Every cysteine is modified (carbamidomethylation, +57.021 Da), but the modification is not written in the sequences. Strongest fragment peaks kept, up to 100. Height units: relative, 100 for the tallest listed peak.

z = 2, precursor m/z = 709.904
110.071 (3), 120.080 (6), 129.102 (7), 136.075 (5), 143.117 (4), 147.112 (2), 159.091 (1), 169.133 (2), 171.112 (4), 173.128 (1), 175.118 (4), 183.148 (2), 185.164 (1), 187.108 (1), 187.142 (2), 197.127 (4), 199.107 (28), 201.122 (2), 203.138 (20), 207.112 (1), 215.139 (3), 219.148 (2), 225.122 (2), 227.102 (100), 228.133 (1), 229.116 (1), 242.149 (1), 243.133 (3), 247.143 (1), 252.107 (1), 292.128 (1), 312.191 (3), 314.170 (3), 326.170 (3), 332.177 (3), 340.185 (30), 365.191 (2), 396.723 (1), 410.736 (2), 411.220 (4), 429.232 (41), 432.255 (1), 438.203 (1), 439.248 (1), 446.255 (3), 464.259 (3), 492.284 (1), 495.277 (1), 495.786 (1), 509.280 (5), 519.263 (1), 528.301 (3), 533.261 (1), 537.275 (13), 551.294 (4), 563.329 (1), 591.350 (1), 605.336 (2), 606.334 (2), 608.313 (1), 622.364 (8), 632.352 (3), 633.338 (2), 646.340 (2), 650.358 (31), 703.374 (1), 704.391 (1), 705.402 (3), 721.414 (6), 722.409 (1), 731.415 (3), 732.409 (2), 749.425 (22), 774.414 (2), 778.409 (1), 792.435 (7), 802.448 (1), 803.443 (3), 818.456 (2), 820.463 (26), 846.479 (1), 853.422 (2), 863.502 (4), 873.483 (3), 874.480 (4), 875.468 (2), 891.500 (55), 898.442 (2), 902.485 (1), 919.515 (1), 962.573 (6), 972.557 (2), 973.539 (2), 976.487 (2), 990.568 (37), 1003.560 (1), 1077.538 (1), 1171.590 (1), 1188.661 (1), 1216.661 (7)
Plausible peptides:
- VSVNHLVAAVPELA | 0.99
PTMs: none; Monoisotopic mass: 1417.7929 Da; Intensity explained: 82%; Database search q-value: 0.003
Annotated peaks: 110.07 [immonium H], 143.12 [internal-VA-CO], 169.13 [internal-VP-CO], 171.11 [internal-VA], 187.11 [b(2)], 197.13 [internal-VP], 199.11 [internal-PE-CO], 203.14 [y(2)], 215.14 [internal-EL-CO], 225.12 [internal-EL-H2O], 227.10 [internal-PE], 242.15 [internal-VAA], 243.13 [internal-EL], 252.11 [internal-NH], 314.17 [y(3)-H2O], 326.17 [internal-VPE], 332.18 [y(3)], 340.19 [internal-PEL], 365.19 [internal-NHL], 410.74 [b(8)^2], 411.22 [y(4)-H2O], 429.23 [y(4)], 446.26 [b(9)^2], 464.26 [internal-VNHL], 495.79 [b(10)^2], 509.28 [a(5)], 519.26 [b(5)-H2O], 528.30 [y(5)], 537.28 [b(5)], 622.36 [a(6)], 632.35 [b(6)-H2O], 633.34 [b(6)-NH3], 650.36 [b(6)], 731.42 [b(7)-H2O], 749.43 [b(7)], 802.45 [b(8)-H2O], 803.44 [b(8)-NH3], 820.46 [b(8)], 863.50 [a(9)], 873.48 [b(9)-H2O], 874.48 [b(9)-NH3], 891.50 [b(9)], 962.57 [a(10)], 972.56 [b(10)-H2O], 973.54 [b(10)-NH3], 990.57 [b(10)], 1188.66 [a(12)], 1216.66 [b(12)]

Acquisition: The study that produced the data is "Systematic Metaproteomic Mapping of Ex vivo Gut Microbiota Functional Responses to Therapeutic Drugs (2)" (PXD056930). The sample: organism: human gut metagenome; material: feces (ex vivo cultured gut microbiota). Cleaved with trypsin. Instrument = Orbitrap Exploris 480; fragmentation = HCD.